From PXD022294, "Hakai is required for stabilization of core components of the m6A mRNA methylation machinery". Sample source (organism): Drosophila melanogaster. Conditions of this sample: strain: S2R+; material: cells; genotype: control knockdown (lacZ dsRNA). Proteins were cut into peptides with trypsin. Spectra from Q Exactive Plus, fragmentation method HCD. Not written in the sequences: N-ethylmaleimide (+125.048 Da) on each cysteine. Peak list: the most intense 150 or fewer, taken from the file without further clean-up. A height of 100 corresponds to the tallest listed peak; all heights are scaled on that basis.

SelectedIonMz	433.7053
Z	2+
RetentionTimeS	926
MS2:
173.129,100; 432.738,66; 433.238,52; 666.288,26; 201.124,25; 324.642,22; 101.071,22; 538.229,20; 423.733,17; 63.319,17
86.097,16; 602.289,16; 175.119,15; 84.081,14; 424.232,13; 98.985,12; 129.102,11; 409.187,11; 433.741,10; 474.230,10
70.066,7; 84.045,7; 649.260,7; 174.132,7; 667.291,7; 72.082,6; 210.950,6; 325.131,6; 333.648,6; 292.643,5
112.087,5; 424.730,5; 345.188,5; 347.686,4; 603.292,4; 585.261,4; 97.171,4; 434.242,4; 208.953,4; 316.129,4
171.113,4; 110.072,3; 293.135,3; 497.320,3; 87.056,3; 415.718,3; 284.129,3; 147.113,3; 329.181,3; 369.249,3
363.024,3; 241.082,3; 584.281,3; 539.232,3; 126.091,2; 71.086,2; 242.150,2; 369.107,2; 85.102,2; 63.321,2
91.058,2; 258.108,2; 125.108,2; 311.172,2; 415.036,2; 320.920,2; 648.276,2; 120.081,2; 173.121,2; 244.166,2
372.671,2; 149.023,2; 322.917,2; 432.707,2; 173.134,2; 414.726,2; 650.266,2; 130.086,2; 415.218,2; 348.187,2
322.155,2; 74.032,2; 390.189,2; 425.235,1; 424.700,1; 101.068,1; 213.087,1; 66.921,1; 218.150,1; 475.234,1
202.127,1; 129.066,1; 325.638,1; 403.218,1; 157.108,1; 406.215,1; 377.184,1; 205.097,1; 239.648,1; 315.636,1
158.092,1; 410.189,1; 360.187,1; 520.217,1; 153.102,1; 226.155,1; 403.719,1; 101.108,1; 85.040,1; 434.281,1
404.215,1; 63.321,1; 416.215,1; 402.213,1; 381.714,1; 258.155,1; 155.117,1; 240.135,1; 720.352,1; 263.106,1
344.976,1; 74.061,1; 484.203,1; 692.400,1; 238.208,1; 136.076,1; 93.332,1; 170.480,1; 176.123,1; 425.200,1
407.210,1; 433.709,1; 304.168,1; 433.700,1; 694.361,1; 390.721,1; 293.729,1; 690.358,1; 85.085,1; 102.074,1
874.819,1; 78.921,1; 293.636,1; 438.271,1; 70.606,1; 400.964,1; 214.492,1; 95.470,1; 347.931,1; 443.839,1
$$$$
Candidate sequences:
#1 SLQESM(ox)R [99%]
Chemical formula: C33H59N11O14S
Bonds covered: 6 of 6
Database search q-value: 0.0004
From protein: Kinesin heavy chain (Khc, P17210)
Taxon: Drosophila melanogaster
Neutral mass: 865.396 Da
Residues the ladder does not order: none
Fragment annotation: imm E-H2O 84.045; imm L/I 86.097; imm Q 101.071; imm Q+i 102.074; imm R-NH3 112.087; y1-H2O 157.108; y1-NH3 158.092; a2 173.129; a2+i 174.132; y1 175.119; y1+i 176.123; b2 201.124; b2+i 202.127; int(LQ) 242.150; int(QE) 258.108; y2-CH4SO 258.155; b3-H2O 311.172; y2 322.155; y5-H2O(2+) 324.642; y5-NH3(2+) 325.131; b3 329.181; y5(2+) 333.648; y3-CH4SO 345.188; y6(2+) 390.189; y3 409.187; y3+i 410.189; precursor-H2O(2+) 424.700; precursor-H2O(2+)+i 425.200; precursor(2+) 433.709; y4-CH4SO 474.230; y4-CH4SO+i 475.234; y4-H2O 520.217; y4 538.229; y4+i 539.232; y5-CH4SO 602.289; y5-CH4SO+i 603.292; y5-H2O 648.276; y5-NH3 649.260; y5-NH3+i 650.266; y5 666.288; y5+i 667.291